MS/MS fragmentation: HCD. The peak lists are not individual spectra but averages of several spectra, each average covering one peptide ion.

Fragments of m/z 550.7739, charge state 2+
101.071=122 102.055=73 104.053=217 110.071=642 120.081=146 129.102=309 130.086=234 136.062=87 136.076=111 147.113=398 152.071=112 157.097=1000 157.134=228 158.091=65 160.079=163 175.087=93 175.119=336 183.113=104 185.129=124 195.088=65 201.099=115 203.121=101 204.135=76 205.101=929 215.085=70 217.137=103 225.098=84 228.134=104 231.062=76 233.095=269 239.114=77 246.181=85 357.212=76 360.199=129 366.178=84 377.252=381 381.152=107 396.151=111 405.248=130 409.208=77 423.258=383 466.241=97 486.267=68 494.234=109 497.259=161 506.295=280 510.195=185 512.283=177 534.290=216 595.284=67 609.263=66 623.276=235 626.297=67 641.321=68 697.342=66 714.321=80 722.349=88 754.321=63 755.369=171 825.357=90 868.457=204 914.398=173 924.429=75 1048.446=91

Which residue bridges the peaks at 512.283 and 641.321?
For a gap of 129.038, the match is glutamate (E), with residue mass 129.043.

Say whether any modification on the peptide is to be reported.
No modification to report.

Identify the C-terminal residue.
K = lysine.

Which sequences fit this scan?
TMLNEHEVK (prob. 99%)

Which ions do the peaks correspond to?
- 147.11: y1
- 246.18: y2
- 512.28: y4
- 641.32: y5
- 755.37: y6
- 868.46: y7
- 233.10: b2
- 129.10: y1-H2O
- 130.09: y1-NH3
- 357.21: y3-H2O
- 215.09: b2-H2O
- 205.10: a2
- 366.18: int(HEV)
- 381.15: int(NEH)
- 396.15: int(EHE)
- 494.23: int(LNEH)
- 510.20: int(NEHE)
- 102.06: imm E
- 104.05: imm M
- 110.07: imm H

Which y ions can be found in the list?
y1, y2, y4, y5, y6 and y7.

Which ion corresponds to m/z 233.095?
At m/z 233.095: b2, corresponding to the first 2 residues (TM), charge 1+.

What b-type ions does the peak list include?
b2.